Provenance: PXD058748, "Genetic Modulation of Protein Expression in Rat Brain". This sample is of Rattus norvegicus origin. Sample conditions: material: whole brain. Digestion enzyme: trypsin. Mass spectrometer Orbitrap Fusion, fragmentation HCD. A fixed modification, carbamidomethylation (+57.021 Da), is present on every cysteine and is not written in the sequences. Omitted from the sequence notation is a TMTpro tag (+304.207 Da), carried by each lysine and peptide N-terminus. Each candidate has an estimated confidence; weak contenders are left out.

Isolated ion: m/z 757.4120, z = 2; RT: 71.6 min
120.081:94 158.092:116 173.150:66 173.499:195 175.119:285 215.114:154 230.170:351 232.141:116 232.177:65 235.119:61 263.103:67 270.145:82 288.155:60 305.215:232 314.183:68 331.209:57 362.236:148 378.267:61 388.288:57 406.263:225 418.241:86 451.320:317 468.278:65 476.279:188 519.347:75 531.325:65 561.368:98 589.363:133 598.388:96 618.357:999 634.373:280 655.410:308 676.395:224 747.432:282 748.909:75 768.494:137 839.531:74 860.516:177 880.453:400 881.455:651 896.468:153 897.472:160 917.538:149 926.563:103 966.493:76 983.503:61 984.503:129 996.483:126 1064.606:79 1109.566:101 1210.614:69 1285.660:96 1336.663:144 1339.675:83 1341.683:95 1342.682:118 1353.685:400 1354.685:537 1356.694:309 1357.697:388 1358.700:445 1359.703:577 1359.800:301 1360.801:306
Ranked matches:
- TIDFDSLSVGR - 99%
Chemical formula: C60[13C]7H109N15[15N]2O22
Calculated mass: 1512.8109 Da
Mass error: -0.9 ppm
Bond coverage: 9 of 10
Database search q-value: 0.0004
Source protein: Dihydropyrimidinase-related protein 2 (Dpysl2, A0A8I6ANE0)
Residues: 49-59
Taxon: Rattus norvegicus
Observed mass: 1512.809 Da
Order not shown by the fragments: F4-D5
Interpreted peaks:
mz,ion
175.119,y1
232.141,y2
331.209,y3
418.241,y4
531.325,y5
618.357,y6
880.453,y8
406.263,b1
519.347,b2
634.373,b3
896.468,b5
983.503,b6
158.092,y1-NH3
215.114,y2-NH3
314.183,y3-NH3
378.267,a1
270.145,internal SLS-H2O
288.155,internal SLS
120.081,imm F
305.215,cleaved tag
897.472,b5 M+1